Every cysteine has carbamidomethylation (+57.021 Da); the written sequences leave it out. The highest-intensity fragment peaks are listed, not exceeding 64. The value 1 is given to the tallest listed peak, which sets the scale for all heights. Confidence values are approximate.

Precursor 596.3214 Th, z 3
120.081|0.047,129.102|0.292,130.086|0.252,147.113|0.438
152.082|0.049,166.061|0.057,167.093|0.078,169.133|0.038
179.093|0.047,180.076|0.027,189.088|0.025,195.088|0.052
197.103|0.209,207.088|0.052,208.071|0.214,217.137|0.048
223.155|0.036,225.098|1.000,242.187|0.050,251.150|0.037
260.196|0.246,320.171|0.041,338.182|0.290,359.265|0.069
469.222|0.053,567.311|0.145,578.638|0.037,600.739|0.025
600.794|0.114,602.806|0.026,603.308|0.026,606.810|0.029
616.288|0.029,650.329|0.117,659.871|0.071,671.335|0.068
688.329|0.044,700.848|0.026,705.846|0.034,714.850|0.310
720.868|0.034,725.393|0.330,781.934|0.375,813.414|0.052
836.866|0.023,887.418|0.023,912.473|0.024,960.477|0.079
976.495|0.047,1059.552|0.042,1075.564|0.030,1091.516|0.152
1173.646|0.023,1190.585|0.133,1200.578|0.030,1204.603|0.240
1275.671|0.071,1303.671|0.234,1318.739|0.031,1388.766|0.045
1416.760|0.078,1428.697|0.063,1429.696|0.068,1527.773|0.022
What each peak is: [(120.081, "imm. F"), (129.102, "y1-H2O"), (130.086, "y1-NH3"), (147.113, "y1"), (197.103, "a2"), (207.088, "b2-H2O"), (223.155, "internal HL-CO"), (225.098, "b2"), (242.187, "y2-H2O"), (251.150, "internal HL"), (260.196, "y2"), (320.171, "b3-H2O"), (338.182, "b3"), (359.265, "y3"), (469.222, "b4"), (567.311, "y14³⁺"), (600.794, "b10²⁺"), (616.288, "b5"), (650.329, "b11²⁺"), (659.871, "y11²⁺"), (705.846, "b12-H2O²⁺"), (714.850, "b12²⁺"), (725.393, "y12²⁺"), (781.934, "y13²⁺"), (1200.578, "b10"), (1318.739, "y11"), (1428.697, "b12"), (1429.696, "b12 13C"), (1527.773, "b13")]
Best candidate: SHLMFAVREEVEVLK 99%
PTMs: none
Precursor error: -1.3 ppm
Explained intensity: 68%
Bonds covered: 10 of 14
Order not fixed by the main ion series: A6-E10

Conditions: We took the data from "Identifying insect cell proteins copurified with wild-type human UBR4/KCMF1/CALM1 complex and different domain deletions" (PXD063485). Sample from Trichoplusia ni. Proteins were cut into peptides with trypsin. MS instrument: Orbitrap Exploris 480 | fragmentation: HCD.